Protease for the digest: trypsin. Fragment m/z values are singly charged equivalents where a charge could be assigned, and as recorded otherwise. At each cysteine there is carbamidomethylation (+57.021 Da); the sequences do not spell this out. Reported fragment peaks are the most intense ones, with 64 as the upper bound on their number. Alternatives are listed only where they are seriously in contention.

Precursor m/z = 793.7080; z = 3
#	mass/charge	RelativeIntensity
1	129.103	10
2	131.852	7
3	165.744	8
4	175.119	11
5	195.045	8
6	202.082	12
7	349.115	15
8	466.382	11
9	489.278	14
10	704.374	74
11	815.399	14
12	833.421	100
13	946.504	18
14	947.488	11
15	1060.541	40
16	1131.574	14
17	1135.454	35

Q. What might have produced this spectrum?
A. SNM(+15.99)VEGEKDEIANIESQTVNR (99%)

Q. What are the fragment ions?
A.
175.12,y(1)
202.08,b(2)
349.12,b(3)
489.28,y(4)
704.37,y(6)
815.40,y(7)-18
833.42,y(7)
946.50,y(8)
1060.54,y(9)
1131.57,y(10)
1135.45,b(10)

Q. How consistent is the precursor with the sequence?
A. m/z (calc) = 793.7079; error = +0.1 ppm.

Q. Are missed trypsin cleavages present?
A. It contains 1, located after K8.

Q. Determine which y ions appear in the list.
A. y1, y4, y6, y7, y8, y9 and y10.

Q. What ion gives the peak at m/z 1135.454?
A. You are looking at b(10) at m/z 1135.454, which corresponds to the first 10 residues (SNMVEGEKDE), charge 1+.